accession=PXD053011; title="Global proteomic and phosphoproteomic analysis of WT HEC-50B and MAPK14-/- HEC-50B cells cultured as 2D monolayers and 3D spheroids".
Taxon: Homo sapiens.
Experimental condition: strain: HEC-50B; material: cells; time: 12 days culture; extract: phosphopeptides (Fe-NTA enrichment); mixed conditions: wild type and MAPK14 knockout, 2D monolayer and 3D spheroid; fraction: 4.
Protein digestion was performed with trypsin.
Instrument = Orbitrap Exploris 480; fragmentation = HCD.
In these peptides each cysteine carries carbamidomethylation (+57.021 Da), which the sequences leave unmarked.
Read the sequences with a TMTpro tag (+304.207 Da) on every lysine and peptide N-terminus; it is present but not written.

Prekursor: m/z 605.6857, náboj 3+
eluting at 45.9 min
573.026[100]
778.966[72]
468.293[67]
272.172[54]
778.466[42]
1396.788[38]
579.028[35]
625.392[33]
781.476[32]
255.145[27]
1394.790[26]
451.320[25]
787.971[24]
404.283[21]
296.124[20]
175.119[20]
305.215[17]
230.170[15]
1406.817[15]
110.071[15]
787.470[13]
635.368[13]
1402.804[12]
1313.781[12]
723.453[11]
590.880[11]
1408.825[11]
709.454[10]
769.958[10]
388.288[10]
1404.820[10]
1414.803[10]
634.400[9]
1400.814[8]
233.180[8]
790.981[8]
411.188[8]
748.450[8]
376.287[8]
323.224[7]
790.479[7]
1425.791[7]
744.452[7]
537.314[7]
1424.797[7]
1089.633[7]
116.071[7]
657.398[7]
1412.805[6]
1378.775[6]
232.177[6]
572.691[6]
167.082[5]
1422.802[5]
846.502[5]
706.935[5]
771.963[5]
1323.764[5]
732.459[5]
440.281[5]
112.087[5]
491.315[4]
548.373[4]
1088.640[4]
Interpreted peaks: imm R-NH3 at 112.087; y1 at 175.119; y2-NH3 at 255.145; y2 at 272.172; tag ion at 305.215; a1 at 376.287; b1 at 404.283; y4 at 468.293; b2 at 491.315; y5-H3PO4 at 537.314; precursor-H3PO4^3+ at 573.026; b6^2+ at 590.880; b7-H3PO4^2+ at 625.392; b4 at 635.368; y10-H3PO4^2+ at 657.398; b9-H3PO4^2+ at 723.453; b5 at 748.450; y10-H3PO4 at 1313.781
Peptide call: VSGSLKS[Phospho]PVPR
Conf.: firm
Runners-up: none
Mods: phosphorylation on S7; Chemical formula: C65[13C]14H138N17[15N]4O24P; Calculated monoisotopic mass: 1814.0312 Da; Share of listed intensity explained: 41%; Bond coverage: 8 of 10; Protein match: THO complex subunit 2 (THOC2, Q8NI27); Residues: 1387-1397; Precursor neutral mass: 1814.035 Da; Termini: one end was not made by the enzyme; Residues the ladder does not order: G3-S4, P8-V9